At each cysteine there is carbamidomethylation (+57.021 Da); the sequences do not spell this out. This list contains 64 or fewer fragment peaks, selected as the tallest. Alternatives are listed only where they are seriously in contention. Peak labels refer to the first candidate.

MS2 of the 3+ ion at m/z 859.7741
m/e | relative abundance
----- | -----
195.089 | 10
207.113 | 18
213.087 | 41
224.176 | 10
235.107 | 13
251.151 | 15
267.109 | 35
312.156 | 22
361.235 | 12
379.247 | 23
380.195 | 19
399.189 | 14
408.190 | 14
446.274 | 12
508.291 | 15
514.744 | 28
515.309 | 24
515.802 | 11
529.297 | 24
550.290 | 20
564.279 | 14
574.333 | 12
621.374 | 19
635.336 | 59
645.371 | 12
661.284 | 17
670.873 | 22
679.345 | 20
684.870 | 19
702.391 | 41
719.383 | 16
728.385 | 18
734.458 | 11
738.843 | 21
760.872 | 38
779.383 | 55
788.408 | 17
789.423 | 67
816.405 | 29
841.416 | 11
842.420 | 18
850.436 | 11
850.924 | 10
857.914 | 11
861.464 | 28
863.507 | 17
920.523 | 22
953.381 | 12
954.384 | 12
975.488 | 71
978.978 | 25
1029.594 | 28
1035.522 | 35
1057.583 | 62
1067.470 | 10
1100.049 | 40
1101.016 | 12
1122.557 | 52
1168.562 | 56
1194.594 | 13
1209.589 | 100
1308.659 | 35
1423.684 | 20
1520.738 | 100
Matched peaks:
y4+ 446.274
y5+ +Q 574.333
y6+ +A 645.371
y7+ +G 702.391
y8+ +S 789.423
y10+ +DA 975.488
y11+ +F 1122.557
y12+ +S 1209.589
y13+ +V 1308.659
y14+ +D 1423.684
y15+ +P 1520.738
y15++ 760.872
y17++ +GH 857.914
y19++ +LE 978.978
y20++ +I 1035.522
y21++ +E 1100.049
y22++ +H 1168.562
y22+++ 779.383
b3+ +KIH 379.247
b4+ +E 508.291
b5+ +I 621.374
b6+ +L 734.458
b7+ +E 863.507
b8+ +G 920.523
b9+ +H 1057.583
b9++ 529.297
b11++ +PD 635.336
b12++ +V 684.870
b13++ +S 728.385
b2-H2O+ 224.176
b3-H2O+ 361.235
b13-H2O++ 719.383
b15-H2O++ 850.436
b15-NH3++ 850.924
a9+ 1029.594
internal GH 195.089
internal SF-CO 207.113
internal PD 213.087
internal SF 235.107
internal IH 251.151
internal HE 267.109
internal PDV 312.156
internal IHE 380.195
internal PDVS 399.189
internal PDVSFD 661.284
Peptide matches:
1. KIHEILEGHPDVSFDASGAQATVR (99%)
Mods: none
Precursor mass error: +0.8 ppm
Share of listed intensity explained: 80%
Stretches of unproven order: K1-I2, D15-A16, A21-R24

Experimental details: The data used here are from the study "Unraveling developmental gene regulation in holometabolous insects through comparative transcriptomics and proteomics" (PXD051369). organism=Bombyx mori. Experimental condition: material: whole animal; time: pupa, day 3 post-pupation; stage: pupa. Proteins were subjected to digestion with trypsin. Instrument and fragmentation method: Orbitrap Exploris 480, HCD.